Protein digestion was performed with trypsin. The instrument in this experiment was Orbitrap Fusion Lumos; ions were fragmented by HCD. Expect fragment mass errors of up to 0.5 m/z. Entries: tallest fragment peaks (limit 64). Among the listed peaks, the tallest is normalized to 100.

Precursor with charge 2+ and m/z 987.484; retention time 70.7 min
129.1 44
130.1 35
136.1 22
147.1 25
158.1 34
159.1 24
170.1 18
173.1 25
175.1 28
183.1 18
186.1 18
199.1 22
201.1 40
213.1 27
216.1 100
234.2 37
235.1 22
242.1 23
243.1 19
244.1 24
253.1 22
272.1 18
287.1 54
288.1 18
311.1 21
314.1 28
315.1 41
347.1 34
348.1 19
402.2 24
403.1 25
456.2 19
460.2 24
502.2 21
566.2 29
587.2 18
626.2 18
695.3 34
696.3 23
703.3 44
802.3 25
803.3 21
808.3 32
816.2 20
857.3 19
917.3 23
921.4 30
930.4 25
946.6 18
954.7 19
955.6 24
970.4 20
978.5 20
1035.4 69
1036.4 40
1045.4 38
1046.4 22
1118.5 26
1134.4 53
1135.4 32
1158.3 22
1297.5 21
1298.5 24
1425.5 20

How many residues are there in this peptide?
Its length is 17 residues.

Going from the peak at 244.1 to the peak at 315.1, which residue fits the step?
The separation is 71.0, consistent with alanine (A) at residue mass 71.0.

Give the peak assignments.
y1: 147.1
y2: 234.2
y3: 347.1
y4: 460.2
y6: 703.3
y7: 802.3
y8: 930.4
y9: 1045.4
y10: 1158.3
b1: 244.1
b2: 315.1
b3: 402.2
b7: 816.2
y1-H2O: 129.1
b5-H2O: 626.2
a1: 216.1
a2: 287.1
a4: 502.2
parent-H2O++: 978.5
y9 M+1: 1046.4

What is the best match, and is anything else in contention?
(cam)-WASQNGDIDQVNEILSK, good

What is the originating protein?
Myotrophin (A0A913X622), residues 12 to 28.

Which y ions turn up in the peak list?
y1, y2, y3, y4, y6, y7, y8, y9 and y10.

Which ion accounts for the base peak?
m/z 216.1: a1, the first residue (W), charge 1+, minus CO.